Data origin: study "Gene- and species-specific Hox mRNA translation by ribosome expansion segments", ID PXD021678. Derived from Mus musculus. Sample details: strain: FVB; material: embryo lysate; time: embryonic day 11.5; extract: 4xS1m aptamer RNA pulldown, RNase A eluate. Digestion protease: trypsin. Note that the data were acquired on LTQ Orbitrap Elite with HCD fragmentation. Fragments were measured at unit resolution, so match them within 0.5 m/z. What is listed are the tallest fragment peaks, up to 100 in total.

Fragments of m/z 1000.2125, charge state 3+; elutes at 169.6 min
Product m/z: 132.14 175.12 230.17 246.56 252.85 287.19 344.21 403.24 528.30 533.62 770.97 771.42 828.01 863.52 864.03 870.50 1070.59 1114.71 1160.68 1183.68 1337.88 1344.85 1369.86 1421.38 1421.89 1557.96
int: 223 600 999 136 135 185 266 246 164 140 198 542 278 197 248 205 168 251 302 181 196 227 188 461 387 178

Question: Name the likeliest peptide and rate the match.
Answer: [TMT6plex]-GGPSAGDVEAIK[TMT6plex]NAIANASTLAEVER
Probability correct: 0.99
Runners-up: n/a

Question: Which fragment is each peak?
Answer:
ion	m/z
y1	175.12
b1	287.19
b2	344.21
y3	403.24
b4	528.30
b12^2	770.97
b7	771.42
b13^2	828.01
b14^2	863.52
b8	870.50
b10	1070.59
y19^2	1114.71
y11	1160.68
b11	1183.68
y13	1344.85

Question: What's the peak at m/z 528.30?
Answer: Ion: b4. m/z: 528.30. Corresponds to the first 4 residues (GGPS), charge 1+.

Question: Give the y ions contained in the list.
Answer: y1, y3, y11, y13 and y19.

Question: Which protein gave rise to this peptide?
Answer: U2 small nuclear ribonucleoprotein A' (Snrpa1, P57784), residues 194 to 219.